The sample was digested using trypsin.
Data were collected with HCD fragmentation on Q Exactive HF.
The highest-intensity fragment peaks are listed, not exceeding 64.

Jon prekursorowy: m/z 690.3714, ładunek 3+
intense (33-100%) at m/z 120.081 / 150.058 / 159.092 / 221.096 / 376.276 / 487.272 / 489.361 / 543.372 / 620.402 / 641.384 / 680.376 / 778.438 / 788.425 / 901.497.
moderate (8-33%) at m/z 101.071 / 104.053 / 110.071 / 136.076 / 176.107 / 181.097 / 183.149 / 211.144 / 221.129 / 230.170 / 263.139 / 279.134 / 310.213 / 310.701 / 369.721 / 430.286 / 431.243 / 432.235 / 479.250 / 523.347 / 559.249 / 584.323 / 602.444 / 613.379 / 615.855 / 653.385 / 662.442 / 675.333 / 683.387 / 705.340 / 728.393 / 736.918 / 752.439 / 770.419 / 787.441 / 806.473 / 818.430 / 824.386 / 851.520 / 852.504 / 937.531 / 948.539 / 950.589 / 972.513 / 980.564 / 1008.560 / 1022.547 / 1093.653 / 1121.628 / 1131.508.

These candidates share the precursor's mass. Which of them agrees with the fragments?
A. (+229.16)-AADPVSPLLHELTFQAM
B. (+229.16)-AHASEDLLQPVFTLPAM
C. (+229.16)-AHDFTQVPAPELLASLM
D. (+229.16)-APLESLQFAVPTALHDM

A, i.e. (+229.16)-AADPVSPLLHELTFQAM.

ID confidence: 0.99
Interpreted peaks: {"imm(Q)": 101.071, "imm(M)": 104.053, "imm(H)": 110.071, "imm(F)": 120.081, "y1": 150.058, "y2": 221.096, "tag ion": 230.170, "b3": 487.272, "b4": 584.323, "b10^2": 615.855, "b11^2": 680.376, "b5": 683.387, "b12^2": 736.918, "b6": 770.419, "b13-18^2": 778.438, "b13^2": 787.441, "b8": 980.564, "b9": 1093.653}